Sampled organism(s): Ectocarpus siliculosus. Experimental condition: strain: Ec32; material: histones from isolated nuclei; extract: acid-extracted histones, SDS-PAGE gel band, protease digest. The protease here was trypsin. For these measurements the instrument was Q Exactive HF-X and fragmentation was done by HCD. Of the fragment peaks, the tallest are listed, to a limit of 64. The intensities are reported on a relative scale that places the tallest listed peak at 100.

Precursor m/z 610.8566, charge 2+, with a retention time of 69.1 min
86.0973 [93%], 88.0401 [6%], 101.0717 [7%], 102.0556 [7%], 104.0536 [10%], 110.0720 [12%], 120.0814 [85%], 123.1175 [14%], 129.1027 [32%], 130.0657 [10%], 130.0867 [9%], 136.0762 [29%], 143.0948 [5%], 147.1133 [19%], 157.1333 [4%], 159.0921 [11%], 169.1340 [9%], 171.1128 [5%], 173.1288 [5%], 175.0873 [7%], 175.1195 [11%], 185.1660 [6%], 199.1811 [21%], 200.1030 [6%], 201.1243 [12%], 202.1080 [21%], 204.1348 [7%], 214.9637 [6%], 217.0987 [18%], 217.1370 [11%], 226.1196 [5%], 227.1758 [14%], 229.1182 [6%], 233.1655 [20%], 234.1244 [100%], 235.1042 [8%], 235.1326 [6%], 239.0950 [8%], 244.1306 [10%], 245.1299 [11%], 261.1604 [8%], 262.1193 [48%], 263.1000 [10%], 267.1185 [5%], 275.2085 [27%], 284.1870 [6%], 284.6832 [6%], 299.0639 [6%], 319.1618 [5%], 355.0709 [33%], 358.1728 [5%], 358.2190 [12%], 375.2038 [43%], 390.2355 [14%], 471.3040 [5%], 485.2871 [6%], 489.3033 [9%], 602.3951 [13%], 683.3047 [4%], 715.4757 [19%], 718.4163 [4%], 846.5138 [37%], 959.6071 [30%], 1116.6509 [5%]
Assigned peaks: 86.0973: immonium L/I | 88.0401: immonium D | 104.0536: immonium M | 120.0814: immonium F | 129.1027: y1-18 | 130.0867: y1-17 | 147.1133: y1 | 199.1811: LL-28 internal | 227.1758: LL internal | 233.1655: FL-28 internal | 234.1244: a2 | 244.1306: DK internal | 261.1604: FL internal | 262.1193: b2 | 275.2085: y2 | 358.1728: b3-17 | 358.2190: LML internal | 375.2038: b3 | 390.2355: y3 | 471.3040: LMLL internal | 489.3033: y4 | 602.3951: y5 | 715.4757: y6 | 846.5138: y7 | 959.6071: y8
Best hit: NFLMLLVDKK
ID confidence: confident, 99%
Modified residues: none
Chemical formula: C57H97N13O14S
Calculated monoisotopic mass: 1219.6999 Da
Error: -1.0 ppm
Bond coverage: 8 of 9
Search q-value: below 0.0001
Species: Ectocarpus siliculosus
Neutral mass: 1219.699 Da